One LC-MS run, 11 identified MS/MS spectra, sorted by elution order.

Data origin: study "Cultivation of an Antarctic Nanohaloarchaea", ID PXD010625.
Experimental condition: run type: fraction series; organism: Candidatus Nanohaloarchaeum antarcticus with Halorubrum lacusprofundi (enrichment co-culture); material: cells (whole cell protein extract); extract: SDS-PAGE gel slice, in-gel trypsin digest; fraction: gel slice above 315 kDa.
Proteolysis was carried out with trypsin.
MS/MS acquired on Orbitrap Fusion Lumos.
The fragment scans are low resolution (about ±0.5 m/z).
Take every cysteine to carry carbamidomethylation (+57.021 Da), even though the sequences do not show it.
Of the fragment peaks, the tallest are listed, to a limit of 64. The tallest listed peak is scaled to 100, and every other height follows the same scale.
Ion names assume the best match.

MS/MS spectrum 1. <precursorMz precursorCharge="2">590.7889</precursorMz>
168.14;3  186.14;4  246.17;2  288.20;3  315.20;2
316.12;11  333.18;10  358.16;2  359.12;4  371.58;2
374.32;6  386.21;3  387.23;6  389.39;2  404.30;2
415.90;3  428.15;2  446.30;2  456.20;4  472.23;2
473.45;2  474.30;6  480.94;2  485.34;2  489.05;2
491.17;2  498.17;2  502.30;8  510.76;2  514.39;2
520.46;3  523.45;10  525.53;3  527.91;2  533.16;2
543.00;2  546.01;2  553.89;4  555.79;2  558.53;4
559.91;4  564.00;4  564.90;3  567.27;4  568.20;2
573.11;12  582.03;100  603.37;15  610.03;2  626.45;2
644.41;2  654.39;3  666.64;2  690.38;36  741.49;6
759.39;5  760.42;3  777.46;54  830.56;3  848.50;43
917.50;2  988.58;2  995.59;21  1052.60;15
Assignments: 168.14 b2-H2O, 186.14 b2, 246.17 y2, 315.20 b3-H2O, 316.12 b3-NH3, 333.18 b3, 374.32 y3, 386.21 b4-H2O, 387.23 b4-NH3, 389.39 y7 2+, 404.30 b4, 474.30 b5-NH3, 485.34 y4-NH3, 502.30 y4, 582.03 precursor-H2O 2+, 603.37 y5, 690.38 y6, 759.39 y7-H2O, 777.46 y7, 830.56 y8-H2O, 848.50 y8, 917.50 b9-H2O, 995.59 y9, 1052.60 y10
Sequence: QGFASSTQQAR
Certainty: 99%

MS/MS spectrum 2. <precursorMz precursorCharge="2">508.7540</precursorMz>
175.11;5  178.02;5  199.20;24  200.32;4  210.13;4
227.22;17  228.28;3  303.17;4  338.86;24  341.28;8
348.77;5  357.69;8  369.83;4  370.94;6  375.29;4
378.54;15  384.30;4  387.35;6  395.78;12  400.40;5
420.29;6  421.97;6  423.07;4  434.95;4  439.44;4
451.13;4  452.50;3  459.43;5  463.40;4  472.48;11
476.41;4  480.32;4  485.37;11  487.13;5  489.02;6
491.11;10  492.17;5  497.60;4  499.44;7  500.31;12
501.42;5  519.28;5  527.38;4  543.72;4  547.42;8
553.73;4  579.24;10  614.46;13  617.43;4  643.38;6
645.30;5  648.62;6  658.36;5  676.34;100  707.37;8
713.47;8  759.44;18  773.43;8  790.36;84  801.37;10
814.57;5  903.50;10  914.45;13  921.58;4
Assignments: 175.11 y1, 199.20 a2, 227.22 b2, 338.86 y6 2+, 341.28 b3, 395.78 y7 2+, 420.29 b4-H2O, 579.24 y5, 658.36 y6-H2O, 676.34 y6, 773.43 y7-NH3, 790.36 y7, 903.50 y8
Sequence: LLNPSDSDR
Certainty: 99%

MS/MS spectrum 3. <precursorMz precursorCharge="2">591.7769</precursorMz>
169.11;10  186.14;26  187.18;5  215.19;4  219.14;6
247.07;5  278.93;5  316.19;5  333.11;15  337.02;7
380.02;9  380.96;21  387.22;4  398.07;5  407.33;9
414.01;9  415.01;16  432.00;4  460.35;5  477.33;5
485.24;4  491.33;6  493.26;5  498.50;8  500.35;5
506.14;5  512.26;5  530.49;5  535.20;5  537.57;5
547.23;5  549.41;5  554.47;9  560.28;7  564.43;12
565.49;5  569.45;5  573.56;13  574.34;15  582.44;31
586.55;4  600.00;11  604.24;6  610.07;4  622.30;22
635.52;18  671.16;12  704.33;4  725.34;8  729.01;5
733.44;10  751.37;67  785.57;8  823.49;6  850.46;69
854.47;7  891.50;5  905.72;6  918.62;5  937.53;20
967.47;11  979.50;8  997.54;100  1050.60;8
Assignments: 169.11 b2-NH3, 186.14 b2, 316.19 b3-NH3, 333.11 b3, 407.33 y3, 535.20 y4, 554.47 y9-H2O 2+, 582.44 precursor-H2O 2+, 604.24 y5-H2O, 622.30 y5, 733.44 y6-H2O, 751.37 y6, 850.46 y7, 979.50 y8-H2O, 997.54 y8
Sequence: GQFVESQMEK
Certainty: 99%

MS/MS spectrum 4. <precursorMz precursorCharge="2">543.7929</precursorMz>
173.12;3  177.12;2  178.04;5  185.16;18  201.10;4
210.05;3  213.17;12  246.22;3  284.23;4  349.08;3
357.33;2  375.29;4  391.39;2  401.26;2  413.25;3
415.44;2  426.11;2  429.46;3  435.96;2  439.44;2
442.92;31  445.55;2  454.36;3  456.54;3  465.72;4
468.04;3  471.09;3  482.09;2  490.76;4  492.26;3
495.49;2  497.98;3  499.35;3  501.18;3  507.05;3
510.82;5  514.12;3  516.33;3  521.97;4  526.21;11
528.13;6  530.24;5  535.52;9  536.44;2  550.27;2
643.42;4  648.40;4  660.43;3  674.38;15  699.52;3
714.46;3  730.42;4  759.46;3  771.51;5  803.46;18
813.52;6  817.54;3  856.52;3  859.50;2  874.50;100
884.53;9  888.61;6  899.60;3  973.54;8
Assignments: 185.16 a2, 213.17 b2, 246.22 y2, 284.23 b3, 375.29 y3, 413.25 b4, 535.52 precursor-NH3 2+, 674.38 y6, 803.46 y7, 813.52 a8, 856.52 y8-H2O, 874.50 y8, 884.53 a9, 973.54 y9
Sequence: LVAEEGIEAR
Certainty: 95%

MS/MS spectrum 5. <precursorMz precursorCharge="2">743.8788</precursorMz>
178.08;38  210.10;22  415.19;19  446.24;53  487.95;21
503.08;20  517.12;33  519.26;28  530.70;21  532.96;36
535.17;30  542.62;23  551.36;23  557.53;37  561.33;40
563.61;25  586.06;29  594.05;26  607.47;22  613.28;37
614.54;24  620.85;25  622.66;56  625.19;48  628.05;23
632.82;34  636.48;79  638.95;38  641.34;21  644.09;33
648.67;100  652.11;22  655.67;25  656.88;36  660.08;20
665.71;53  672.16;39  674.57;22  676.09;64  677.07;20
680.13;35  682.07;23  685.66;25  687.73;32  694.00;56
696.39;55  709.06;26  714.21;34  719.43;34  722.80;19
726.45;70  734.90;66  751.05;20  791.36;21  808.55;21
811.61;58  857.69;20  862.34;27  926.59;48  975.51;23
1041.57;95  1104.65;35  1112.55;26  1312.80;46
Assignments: 446.24 y4, 561.33 y5, 607.47 b5-H2O, 656.88 b12 2+, 676.09 y6, 677.07 y6 isotope, 687.73 y12 2+, 696.39 b6, 734.90 precursor-H2O 2+, 791.36 y7, 811.61 b7, 862.34 y8, 926.59 b8, 975.51 y9, 1041.57 b9, 1104.65 y10, 1112.55 b10, 1312.80 b12
Sequence: LIRELADDDAAER
Certainty: 99%

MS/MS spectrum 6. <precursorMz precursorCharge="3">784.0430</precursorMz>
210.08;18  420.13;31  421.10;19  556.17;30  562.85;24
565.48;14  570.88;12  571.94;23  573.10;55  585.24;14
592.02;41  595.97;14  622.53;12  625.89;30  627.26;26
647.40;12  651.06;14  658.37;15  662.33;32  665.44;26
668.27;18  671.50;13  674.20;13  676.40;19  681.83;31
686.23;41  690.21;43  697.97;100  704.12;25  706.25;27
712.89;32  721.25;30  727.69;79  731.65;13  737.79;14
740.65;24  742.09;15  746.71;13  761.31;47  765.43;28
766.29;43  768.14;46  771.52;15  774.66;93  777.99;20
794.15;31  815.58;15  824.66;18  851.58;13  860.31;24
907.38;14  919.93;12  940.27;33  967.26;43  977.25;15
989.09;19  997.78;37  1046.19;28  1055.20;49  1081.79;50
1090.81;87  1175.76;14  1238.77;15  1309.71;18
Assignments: 570.88 y10 2+, 627.26 y16 3+, 651.06 y11 2+, 665.44 y17 3+, 686.23 y12 2+, 727.69 y19 3+, 742.09 b14 2+, 768.14 y13 2+, 777.99 precursor-H2O 3+, 815.58 y14-H2O 2+, 824.66 y14 2+, 860.31 y15 2+, 940.27 y16 2+, 997.78 y17 2+, 1046.19 y18-H2O 2+, 1055.20 y18 2+, 1090.81 y19 2+
Sequence: AVADDCALYACASNRNPGIRR
Certainty: 99%

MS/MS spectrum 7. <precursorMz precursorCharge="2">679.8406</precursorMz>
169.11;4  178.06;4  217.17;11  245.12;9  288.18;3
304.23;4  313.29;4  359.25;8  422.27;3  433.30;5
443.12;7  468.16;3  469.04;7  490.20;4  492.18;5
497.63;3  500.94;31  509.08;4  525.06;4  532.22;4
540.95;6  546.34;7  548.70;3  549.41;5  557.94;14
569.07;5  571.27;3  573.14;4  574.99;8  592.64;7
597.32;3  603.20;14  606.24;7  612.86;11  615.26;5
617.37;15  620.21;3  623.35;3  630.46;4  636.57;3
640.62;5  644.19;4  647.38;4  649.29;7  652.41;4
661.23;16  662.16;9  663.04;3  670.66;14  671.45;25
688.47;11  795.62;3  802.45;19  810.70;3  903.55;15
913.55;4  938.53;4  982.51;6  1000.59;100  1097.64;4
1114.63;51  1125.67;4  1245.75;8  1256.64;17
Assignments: 217.17 a2, 245.12 b2, 304.23 y2, 359.25 b3, 433.30 y3, 500.94 y9 2+, 546.34 y4, 557.94 y10 2+, 617.37 y5, 623.35 y11 2+, 688.47 y6, 802.45 y7, 903.55 y8, 982.51 y9-H2O, 1000.59 y9, 1097.64 y10-NH3, 1114.63 y10, 1245.75 y11
Sequence: IMNPTNAALEER
Certainty: 99%

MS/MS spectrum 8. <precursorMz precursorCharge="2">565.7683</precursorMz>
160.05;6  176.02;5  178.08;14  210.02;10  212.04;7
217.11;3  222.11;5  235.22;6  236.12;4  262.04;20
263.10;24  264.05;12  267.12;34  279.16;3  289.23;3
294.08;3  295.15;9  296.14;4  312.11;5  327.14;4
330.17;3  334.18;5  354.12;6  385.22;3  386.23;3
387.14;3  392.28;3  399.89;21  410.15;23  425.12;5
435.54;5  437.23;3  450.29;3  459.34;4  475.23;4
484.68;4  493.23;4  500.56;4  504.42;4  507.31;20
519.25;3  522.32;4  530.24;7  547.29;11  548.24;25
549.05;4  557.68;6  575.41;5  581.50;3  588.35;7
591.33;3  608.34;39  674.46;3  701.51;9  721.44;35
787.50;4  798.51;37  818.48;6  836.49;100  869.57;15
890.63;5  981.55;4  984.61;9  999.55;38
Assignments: 267.12 a2, 295.15 b2, 392.28 b3-H2O, 410.15 b3, 450.29 y3, 507.31 y4, 591.33 y5-NH3, 608.34 y5, 721.44 y6, 818.48 y7-H2O, 836.49 y7, 981.55 y8-H2O, 999.55 y8
Sequence: MYDLTGFQR
Certainty: 99%

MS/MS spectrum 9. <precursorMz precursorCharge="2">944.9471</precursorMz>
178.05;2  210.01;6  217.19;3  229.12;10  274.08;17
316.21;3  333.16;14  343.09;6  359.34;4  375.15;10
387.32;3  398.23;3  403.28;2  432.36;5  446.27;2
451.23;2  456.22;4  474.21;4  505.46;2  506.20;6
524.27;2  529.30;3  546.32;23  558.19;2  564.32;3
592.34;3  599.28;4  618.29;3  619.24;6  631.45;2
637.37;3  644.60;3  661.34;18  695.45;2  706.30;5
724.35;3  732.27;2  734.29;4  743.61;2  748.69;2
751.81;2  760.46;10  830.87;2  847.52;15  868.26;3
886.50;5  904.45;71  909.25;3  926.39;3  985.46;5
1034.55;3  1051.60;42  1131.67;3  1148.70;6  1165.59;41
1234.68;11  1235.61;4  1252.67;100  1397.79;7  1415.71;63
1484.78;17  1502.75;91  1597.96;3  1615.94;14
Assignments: 274.08 b3, 316.21 y3-NH3, 333.16 y3, 359.34 a4, 387.32 b4, 432.36 y4, 446.27 a5, 456.22 b5-H2O, 474.21 b5, 529.30 y5-NH3, 546.32 y5, 619.24 b6-H2O, 637.37 b6, 661.34 y6, 706.30 b7-H2O, 724.35 b7, 751.81 y14 2+, 760.46 y7, 847.52 y8, 886.50 y9-H2O, 904.45 y9, 985.46 b9, 1034.55 y10-NH3, 1051.60 y10, 1165.59 y11, 1234.68 y12-H2O, 1252.67 y12, 1397.79 y13-H2O, 1415.71 y13, 1484.78 y14-H2O, 1502.75 y14, 1597.96 y15-H2O, 1615.94 y15
Sequence: AAMLSYSNFGSVDNVGTR
Certainty: 99%

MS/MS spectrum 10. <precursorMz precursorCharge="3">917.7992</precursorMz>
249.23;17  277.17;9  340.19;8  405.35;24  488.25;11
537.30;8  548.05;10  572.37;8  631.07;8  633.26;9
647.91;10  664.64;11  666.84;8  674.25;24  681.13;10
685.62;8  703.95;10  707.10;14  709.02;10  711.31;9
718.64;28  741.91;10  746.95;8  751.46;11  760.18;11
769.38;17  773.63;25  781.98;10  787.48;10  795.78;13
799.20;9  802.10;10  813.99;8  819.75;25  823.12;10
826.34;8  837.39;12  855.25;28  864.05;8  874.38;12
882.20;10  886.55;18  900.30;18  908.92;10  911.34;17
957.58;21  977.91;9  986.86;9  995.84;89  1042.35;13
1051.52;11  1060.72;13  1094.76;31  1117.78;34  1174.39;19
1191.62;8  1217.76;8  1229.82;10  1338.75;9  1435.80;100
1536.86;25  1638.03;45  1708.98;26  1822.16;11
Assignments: 249.23 a2, 277.17 b2, 405.35 b3, 488.25 y4, 548.05 y10 2+, 633.26 b5, 674.25 y6, 718.64 y13 2+, 760.18 y14-H2O 2+, 769.38 y14 2+, 773.63 y7, 819.75 y15 2+, 855.25 y16 2+, 886.55 y8, 957.58 y9, 986.86 y19-H2O 2+, 995.84 y19 2+, 1094.76 y10, 1117.78 y21 2+, 1174.39 y22 2+, 1191.62 y11-H2O, 1338.75 y12, 1435.80 y13, 1536.86 y14, 1638.03 y15, 1708.98 y16, 1822.16 y17
Sequence: YIQIDEPALATTPEDHAIVGEALER
Certainty: 99%

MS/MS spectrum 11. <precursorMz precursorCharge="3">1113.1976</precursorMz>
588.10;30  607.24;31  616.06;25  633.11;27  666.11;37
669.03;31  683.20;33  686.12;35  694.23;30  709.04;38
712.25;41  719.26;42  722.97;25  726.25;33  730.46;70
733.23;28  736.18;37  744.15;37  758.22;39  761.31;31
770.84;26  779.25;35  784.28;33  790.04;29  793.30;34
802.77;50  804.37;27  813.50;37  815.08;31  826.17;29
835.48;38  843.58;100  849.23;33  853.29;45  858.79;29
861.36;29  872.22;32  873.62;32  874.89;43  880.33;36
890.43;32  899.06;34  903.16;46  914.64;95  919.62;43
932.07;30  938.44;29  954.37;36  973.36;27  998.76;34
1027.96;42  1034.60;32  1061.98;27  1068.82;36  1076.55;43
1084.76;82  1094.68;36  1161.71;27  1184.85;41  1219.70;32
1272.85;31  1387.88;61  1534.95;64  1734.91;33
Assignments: 730.46 y7, 802.77 b19 2+, 843.58 y8, 853.29 b20 2+, 890.43 b10, 914.64 y9, 1034.60 b12, 1084.76 y11, 1219.70 b15, 1272.85 y13, 1387.88 y14, 1534.95 y15, 1734.91 y17
Sequence: TGTGSEGDNAGSGAGIDGVTVFDSTGLAIQDVAAAR
Certainty: 90%